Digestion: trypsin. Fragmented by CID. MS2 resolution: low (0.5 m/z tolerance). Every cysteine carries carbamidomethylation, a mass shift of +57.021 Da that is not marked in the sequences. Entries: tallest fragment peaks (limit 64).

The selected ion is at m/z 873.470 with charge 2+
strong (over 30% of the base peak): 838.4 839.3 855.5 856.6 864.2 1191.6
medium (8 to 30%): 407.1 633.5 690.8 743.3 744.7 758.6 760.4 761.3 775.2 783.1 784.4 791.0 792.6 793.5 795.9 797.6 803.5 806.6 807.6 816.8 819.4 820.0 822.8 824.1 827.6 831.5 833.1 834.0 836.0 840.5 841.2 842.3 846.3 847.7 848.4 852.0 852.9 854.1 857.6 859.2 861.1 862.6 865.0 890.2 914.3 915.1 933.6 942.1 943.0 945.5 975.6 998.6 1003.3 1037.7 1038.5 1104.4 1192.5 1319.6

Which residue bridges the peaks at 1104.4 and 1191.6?
Here the gap is 87.2, a match for serine (S) with its residue mass of 87.0.

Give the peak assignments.
407.1,y3 +MEK
633.5,y5 +LL
761.3,y6 +Q
975.6,y8 +VD
1104.4,y9 +E
1191.6,y10 +S
1319.6,y11 +Q
760.4,y13^2 +SL
864.2,parent-18^2
1192.5,y10 iso1

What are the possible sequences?
#1 LLSLQSEVDQLLMEK, very strong

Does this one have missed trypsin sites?
There are none.

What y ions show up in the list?
y3, y5, y6, y8, y9, y10, y11 and y13.

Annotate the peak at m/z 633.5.
m/z 633.5 represents y5, namely the last 5 residues (LLMEK), charge 1+.